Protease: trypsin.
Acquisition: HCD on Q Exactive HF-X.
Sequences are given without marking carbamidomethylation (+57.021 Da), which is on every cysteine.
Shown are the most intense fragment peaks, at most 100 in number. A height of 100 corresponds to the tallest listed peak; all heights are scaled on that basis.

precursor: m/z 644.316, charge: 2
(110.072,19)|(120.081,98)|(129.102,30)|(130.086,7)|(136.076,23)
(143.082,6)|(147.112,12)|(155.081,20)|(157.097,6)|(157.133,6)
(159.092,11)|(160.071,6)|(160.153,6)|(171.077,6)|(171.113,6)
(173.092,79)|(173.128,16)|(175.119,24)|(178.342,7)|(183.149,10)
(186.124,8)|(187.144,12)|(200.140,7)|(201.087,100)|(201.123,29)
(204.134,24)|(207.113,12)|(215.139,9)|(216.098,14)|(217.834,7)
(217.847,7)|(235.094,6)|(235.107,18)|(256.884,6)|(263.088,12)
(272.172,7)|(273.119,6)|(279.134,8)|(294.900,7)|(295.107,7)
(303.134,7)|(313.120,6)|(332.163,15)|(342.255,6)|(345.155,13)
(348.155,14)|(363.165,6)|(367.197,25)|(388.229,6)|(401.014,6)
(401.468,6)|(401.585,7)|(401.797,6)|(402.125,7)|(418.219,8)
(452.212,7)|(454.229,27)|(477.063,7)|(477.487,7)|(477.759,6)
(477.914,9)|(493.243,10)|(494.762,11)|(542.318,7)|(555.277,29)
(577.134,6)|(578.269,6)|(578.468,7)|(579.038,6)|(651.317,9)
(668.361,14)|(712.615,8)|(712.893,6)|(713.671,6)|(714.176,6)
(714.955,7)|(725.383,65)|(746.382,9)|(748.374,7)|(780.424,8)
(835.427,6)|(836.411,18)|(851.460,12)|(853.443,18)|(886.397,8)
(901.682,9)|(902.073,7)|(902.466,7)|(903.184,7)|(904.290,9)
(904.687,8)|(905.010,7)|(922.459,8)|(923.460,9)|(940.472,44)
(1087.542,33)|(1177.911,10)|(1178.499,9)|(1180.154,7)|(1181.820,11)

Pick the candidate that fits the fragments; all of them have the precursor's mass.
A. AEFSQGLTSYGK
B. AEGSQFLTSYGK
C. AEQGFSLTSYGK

Candidate A.

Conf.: very high
Annotation: 120.081: immonium F, 129.102: y1-H2O, 130.086: y1-NH3, 136.076: immonium Y, 147.112: y1, 171.113: int GL, 173.092: a2, 186.124: y2-H2O, 187.144: int LT-CO, 201.087: b2, 204.134: y2, 207.113: int FS-CO, 215.139: int LT, 216.098: int SQ, 235.107: int FS, 273.119: int SQG, 345.155: int FSQ-H2O, 348.155: b3, 363.165: int FSQ, 367.197: y3, 418.219: y8-H2O^2, 454.229: y4, 555.277: y5, 668.361: y6, 725.383: y7, 835.427: y8-H2O, 836.411: y8-NH3, 853.443: y8, 922.459: y9-H2O, 940.472: y9, 1087.542: y10